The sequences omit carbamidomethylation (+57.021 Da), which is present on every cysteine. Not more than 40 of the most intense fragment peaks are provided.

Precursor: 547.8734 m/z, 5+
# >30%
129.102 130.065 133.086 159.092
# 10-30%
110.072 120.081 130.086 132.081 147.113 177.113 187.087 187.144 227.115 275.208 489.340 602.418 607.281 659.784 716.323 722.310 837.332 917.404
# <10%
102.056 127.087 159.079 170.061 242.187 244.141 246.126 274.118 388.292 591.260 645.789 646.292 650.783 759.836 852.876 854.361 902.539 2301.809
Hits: {"SRFTDDDKTDHLSWEWNLTIKK": "confident"}
Modifications: none
Precursor mass error: -1.6 ppm
Bonds covered: 15 of 21
Organism: Homo sapiens
Order not fixed by the main ion series: S1-R2, F3-D5, K8-D10, W16-N17
Explained peaks:
imm W	159.092
y1-H2O	129.102
b6	722.310
b11 2+	659.784
y4	489.340
imm H	110.072
b5	607.281
y2	275.208
b15 2+	917.404
imm F	120.081
y1	147.113
b7	837.332
b12 2+	716.323
y5	602.418
b2-NH3	227.115
y1-NH3	130.086
imm E	102.056
y3	388.292
int SW	274.118
b10 2+	591.260
int IK	242.187
b2	244.141
y7	902.539
b13 2+	759.836
b14 2+	852.876
b11-H2O 2+	650.783

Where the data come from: The sample comes from Homo sapiens. Sample conditions: material: peripheral blood mononuclear cells; treatment: untreated control; extract: cytoplasmic proteins; method: LC-MS/MS, Q Exactive. The protease used was trypsin. For these spectra the fragmentation method was HCD.